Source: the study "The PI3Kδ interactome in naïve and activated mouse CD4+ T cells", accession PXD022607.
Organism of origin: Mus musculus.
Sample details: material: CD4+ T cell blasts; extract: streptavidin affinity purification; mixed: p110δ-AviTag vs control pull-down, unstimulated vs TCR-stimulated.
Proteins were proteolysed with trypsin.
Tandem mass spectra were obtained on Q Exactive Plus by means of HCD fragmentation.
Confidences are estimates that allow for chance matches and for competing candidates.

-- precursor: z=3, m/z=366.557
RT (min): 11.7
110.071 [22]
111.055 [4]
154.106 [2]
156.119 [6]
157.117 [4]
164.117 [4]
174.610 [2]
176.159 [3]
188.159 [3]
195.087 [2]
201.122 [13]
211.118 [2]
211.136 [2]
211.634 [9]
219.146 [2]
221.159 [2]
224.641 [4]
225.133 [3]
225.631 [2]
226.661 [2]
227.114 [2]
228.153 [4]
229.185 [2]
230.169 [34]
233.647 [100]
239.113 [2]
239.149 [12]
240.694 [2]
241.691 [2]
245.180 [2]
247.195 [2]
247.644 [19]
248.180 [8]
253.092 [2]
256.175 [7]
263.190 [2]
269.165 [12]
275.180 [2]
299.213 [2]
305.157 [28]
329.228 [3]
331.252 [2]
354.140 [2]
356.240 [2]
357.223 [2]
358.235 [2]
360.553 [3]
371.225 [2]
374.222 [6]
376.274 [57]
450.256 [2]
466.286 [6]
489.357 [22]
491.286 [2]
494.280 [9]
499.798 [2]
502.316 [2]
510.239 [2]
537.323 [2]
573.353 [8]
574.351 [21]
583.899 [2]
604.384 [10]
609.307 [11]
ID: VRTHDLK[TMT6plex] - confident, 99%
PTMs: a TMT 6/10/11-plex tag on K7
Intensity explained: 50%
Backbone bonds with an ion: 6 of 6
Neutral mass: 1096.649 Da
Marked peaks:
- 376.274: y(1)
- 489.357: y(2)
- 245.180: y(2)^2
- 604.384: y(3)
- 371.225: y(4)^2
- 499.798: y(6)^2
- 256.175: b(2)
- 357.223: b(3)
- 494.280: b(4)
- 247.644: b(4)^2
- 609.307: b(5)
- 305.157: b(5)^2
- 491.286: y(6)-NH3^2
- 239.149: b(2)-NH3
- 329.228: a(3)
- 466.286: a(4)
- 360.553: precursor-H2O^3
- 211.118: int. TH-CO
- 239.113: int. TH
- 253.092: int. HD
- 354.140: int. THD
- 510.239: int. RTHD
- 110.071: imm(H)
- 230.169: cleaved tag